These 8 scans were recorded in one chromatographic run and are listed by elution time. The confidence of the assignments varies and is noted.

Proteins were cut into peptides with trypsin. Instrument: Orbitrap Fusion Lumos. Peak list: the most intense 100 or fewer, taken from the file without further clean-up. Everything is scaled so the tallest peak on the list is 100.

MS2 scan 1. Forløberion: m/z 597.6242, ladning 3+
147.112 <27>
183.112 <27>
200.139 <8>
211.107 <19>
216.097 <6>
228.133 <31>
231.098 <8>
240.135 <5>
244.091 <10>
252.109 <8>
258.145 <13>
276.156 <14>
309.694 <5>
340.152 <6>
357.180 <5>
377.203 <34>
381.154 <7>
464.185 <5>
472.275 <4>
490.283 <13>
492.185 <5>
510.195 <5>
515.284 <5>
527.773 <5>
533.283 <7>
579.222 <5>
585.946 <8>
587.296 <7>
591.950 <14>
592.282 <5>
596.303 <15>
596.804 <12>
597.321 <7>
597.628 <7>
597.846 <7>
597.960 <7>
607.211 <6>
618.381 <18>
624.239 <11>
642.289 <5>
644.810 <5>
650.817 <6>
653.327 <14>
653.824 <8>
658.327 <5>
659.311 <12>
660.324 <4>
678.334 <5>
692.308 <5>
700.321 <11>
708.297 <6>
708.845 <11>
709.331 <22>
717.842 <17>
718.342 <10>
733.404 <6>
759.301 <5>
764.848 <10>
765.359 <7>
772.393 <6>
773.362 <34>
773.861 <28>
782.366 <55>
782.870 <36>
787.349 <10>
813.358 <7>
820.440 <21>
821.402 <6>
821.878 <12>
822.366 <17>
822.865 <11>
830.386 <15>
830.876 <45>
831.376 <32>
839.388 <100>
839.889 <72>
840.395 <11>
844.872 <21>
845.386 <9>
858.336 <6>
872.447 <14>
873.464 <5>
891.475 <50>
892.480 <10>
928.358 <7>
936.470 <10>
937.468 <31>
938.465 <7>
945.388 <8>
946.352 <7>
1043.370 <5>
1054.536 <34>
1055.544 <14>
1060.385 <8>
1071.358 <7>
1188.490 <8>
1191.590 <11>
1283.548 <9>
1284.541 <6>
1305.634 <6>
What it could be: not identified
Precursor neutral mass: 1789.851 Da

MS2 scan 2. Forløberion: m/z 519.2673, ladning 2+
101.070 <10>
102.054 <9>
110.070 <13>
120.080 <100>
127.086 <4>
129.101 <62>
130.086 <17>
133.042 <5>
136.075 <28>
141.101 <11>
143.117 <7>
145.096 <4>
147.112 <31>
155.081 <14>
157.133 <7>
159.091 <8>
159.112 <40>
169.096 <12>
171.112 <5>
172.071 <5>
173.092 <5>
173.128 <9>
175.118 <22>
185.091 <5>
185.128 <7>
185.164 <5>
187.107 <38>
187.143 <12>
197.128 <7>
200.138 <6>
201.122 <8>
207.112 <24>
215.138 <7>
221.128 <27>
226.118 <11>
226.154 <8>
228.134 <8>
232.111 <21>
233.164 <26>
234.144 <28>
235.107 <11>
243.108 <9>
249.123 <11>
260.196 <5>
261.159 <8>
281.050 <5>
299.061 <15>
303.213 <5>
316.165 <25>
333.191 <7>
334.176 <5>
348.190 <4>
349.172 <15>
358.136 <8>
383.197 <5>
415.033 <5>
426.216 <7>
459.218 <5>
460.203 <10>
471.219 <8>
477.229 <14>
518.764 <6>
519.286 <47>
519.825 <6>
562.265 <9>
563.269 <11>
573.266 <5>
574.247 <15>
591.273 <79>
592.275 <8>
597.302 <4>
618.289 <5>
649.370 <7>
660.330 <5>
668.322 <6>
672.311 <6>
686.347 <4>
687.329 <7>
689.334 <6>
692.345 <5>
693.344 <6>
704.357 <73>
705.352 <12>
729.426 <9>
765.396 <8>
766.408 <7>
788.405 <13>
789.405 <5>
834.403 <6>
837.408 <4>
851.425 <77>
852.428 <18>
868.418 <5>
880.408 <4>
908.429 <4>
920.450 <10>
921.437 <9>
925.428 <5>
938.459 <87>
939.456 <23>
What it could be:
1) TFQVDIEGK with an M+1 precursor (prob. 55%)
2) TFVQDIEGK with an M+1 precursor (prob. 5%)
These differ by one swap of neighbours.
Precursor neutral mass: 1036.520 Da (M+1 peak)
Assigned peaks for the first candidate:
imm. Q	101.070
imm. E	102.054
imm. F	120.080
y1-H2O	129.101
y1-NH3	130.086
y1	147.112
y2-NH3	187.107
a2	221.128
b2	249.123
b4-NH3	459.218
prec++	518.764
b5-H2O	573.266
b5-NH3	574.247
b5	591.273
b5 M+1	592.275
b6-H2O	686.347
b6-NH3	687.329
b6	704.357
y7	788.405
y7 M+1	789.405

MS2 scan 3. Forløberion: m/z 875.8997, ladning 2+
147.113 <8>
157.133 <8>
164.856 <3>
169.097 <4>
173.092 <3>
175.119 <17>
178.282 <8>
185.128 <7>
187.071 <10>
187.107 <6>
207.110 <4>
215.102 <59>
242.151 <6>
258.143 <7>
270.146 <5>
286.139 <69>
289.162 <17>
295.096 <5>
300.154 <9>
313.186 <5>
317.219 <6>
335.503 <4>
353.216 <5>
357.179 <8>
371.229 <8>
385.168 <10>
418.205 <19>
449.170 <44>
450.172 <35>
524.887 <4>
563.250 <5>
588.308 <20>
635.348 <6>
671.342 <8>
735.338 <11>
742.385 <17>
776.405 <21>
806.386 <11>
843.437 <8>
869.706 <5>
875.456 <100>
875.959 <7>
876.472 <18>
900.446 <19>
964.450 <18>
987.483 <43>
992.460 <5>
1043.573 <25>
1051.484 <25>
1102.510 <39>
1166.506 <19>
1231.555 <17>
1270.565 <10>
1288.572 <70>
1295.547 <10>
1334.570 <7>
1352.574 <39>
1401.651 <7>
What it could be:
1) VDALGEDSGTAM[+15.9949]GVE[+14.0157]NR (prob. 55%)
Precursor neutral mass: 1749.785 Da
Assigned peaks:
int(AL-CO)	157.133
int(TA)	173.092
y1	175.119
int(AL)	185.128
int(DA)	187.071
a2	187.107
b2	215.102
int(ALG)	242.151
a3	258.143
b3	286.139
y2	289.162
int(DAL)	300.154
int(VE[+14.0157]N)	357.179
y5	588.308
y6-CH4SO	671.342
y6	735.338
y7-CH4SO	742.385
y7	806.386
y9-CH4SO	900.446
y9	964.450
y10-CH4SO	987.483
y10	1051.484
y11-CH4SO	1102.510
y11	1166.506
y12-CH4SO	1231.555
y13-CH4SO	1288.572
y12	1295.547
y13-H2O	1334.570
y13	1352.574
y14-CH4SO	1401.651

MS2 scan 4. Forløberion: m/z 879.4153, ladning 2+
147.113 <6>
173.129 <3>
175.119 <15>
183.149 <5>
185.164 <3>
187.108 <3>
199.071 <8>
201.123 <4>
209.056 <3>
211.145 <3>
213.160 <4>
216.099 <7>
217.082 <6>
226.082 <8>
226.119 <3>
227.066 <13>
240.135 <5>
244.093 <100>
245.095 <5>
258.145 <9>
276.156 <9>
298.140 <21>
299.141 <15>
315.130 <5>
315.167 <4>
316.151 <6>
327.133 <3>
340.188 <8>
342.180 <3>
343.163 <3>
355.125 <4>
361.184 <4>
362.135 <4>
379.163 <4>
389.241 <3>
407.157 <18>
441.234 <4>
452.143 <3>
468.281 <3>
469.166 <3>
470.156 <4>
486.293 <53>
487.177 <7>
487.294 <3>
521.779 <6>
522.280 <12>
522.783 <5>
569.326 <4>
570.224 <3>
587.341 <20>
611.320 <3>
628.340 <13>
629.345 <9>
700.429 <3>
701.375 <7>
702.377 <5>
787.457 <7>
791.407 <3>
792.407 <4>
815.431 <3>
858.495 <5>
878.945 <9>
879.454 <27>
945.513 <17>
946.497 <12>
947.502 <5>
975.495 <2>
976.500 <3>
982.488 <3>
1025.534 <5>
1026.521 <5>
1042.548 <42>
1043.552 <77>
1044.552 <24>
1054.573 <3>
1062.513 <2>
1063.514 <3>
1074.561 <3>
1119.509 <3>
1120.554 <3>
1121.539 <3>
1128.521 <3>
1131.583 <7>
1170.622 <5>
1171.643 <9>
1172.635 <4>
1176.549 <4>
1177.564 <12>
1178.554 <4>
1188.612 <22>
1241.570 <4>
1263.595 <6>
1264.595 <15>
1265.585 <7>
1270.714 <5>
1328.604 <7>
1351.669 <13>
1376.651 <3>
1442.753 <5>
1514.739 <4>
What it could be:
1) N[+0.9840]QYYGGESASITPLEK (prob. 90%)
2) NQ[+0.9840]YYGGESASITPLEK (prob. 10%)
Localization is not certain.
Elemental formula: C77H116N18O29 | Backbone bonds with an ion: 13 of 15 | Precursor neutral mass: 1756.816 Da
Assigned peaks for the first candidate:
y1	147.113
int(SI-CO)	173.129
int(PL-CO)	183.149
int(ES-H2O)	199.071
int(SI)	201.123
int(PL)	211.145
a2	216.099
int(ES)	217.082
b2-H2O	226.082
b2-NH3	227.066
b2	244.093
b2 M+1	245.095
y2-H2O	258.145
y2	276.156
int(YY-CO)	299.141
int(YY)	327.133
int(PLE)	340.188
a3	379.163
y3	389.241
b3	407.157
int(TPLE)	441.234
y4-H2O	468.281
y4	486.293
y4 M+1	487.294
y5-H2O	569.326
b4	570.224
y5	587.341
y6	700.429
y7	787.457
y8	858.495
y10	1074.561
y11	1131.583
y12	1188.612
y13	1351.669
y14	1514.739

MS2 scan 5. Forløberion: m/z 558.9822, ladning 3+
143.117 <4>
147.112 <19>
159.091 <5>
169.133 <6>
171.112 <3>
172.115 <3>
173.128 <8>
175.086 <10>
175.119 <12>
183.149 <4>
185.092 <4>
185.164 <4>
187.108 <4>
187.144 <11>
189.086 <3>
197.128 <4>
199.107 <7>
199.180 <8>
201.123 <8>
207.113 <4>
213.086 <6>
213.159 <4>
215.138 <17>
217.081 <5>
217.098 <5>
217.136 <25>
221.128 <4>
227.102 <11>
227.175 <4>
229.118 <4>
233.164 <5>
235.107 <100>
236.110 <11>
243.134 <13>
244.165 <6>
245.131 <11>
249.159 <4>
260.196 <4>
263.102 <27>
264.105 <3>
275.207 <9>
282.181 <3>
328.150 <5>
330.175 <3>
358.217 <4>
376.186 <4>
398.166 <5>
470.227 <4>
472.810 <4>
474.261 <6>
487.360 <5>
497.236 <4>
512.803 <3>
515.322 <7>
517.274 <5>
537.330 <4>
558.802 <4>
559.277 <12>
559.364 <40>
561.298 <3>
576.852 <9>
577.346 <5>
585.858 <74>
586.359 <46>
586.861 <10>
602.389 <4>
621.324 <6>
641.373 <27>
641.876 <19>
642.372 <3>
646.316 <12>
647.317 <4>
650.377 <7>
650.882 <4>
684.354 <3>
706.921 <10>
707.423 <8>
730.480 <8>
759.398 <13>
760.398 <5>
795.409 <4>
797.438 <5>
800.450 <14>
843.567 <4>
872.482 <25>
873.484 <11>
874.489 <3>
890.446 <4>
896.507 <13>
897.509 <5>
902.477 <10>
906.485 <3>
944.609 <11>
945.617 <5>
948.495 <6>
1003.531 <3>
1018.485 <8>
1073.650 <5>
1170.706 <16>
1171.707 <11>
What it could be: no confident match
Precursor neutral mass: 1673.925 Da

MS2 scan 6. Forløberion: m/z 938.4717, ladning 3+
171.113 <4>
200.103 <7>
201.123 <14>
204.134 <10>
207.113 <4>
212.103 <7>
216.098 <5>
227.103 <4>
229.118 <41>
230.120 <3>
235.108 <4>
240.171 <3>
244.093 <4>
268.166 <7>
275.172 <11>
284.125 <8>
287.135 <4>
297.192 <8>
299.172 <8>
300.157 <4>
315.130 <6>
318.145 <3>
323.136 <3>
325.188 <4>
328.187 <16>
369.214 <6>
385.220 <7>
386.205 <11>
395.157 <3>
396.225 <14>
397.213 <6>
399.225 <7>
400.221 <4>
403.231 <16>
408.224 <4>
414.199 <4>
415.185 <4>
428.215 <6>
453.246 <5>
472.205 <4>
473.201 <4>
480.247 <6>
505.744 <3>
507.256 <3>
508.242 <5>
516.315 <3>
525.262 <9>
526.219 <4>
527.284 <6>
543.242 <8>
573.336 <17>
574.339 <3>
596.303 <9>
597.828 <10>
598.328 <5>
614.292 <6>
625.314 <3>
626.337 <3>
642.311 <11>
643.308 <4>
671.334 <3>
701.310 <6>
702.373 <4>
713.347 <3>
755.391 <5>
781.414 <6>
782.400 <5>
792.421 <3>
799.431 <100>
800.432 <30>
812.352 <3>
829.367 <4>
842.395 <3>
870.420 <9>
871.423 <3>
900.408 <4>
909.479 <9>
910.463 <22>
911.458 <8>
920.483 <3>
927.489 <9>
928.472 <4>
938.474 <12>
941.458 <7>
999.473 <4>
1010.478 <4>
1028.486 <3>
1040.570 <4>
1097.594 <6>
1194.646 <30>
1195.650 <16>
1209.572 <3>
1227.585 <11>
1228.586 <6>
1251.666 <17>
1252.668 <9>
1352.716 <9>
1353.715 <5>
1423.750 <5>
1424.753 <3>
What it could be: none found
Precursor neutral mass: 2812.393 Da

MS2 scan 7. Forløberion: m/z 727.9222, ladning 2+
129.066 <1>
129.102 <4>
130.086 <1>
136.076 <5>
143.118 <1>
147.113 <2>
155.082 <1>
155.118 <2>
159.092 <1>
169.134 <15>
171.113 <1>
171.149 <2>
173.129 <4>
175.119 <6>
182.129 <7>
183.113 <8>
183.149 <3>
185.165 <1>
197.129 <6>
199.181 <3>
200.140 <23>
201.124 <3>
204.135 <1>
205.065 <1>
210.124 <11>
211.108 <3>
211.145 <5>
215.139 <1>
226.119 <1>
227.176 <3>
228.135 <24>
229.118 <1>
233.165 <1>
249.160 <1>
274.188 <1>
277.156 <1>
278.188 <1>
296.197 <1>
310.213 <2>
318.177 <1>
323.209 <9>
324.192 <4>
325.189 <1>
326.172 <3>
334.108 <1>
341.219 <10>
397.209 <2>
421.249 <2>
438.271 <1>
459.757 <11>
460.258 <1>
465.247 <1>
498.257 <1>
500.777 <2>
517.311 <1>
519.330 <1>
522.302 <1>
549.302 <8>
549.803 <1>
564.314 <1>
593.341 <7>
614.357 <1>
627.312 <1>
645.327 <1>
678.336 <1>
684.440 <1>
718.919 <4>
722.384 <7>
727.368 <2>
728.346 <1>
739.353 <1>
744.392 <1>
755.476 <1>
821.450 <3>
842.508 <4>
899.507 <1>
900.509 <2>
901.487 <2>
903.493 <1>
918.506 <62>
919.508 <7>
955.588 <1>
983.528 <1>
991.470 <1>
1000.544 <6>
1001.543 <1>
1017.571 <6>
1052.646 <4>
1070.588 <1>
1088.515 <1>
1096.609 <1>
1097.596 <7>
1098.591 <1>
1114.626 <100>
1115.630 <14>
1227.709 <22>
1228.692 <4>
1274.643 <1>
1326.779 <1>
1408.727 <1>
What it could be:
1) INSSPISAISPIVR with an M+1 precursor (prob. 60%)
2) NLLAESRQLAALR (prob. 5%)
More than one peptide fits the precursor and some of the fragments.
Precursor neutral mass: 1453.830 Da (M+1 peak)
Assigned peaks for the first candidate:
y1	175.119
a2	200.140
b2-H2O	210.124
b2-NH3	211.108
b2	228.135
y2	274.188
y6	684.440
y7	755.476
y8	842.508
y9	955.588
y10	1052.646

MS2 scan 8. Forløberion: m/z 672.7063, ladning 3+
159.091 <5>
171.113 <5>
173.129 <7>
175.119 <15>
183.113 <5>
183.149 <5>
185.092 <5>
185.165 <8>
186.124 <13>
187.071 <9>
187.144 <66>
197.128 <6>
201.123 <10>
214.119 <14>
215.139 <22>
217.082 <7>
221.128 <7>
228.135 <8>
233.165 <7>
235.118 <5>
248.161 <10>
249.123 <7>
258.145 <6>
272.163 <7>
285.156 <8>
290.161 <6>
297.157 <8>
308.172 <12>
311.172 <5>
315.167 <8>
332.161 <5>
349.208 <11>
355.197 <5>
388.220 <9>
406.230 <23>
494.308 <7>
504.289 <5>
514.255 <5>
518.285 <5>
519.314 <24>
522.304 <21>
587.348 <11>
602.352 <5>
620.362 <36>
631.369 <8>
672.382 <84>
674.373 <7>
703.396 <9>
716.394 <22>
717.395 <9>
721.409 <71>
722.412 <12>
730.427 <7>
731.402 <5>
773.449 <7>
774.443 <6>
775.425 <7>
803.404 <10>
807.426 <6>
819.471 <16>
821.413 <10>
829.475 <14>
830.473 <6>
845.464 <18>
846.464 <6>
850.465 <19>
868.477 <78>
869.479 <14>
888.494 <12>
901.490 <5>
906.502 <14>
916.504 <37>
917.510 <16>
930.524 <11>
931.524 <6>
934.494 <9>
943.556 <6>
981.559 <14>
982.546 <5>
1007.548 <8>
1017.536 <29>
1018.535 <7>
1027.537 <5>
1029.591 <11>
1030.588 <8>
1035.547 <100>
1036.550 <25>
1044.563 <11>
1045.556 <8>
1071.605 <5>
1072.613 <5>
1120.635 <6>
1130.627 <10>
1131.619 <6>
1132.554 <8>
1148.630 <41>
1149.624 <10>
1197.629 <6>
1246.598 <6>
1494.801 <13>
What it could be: unknown
Precursor neutral mass: 2015.097 Da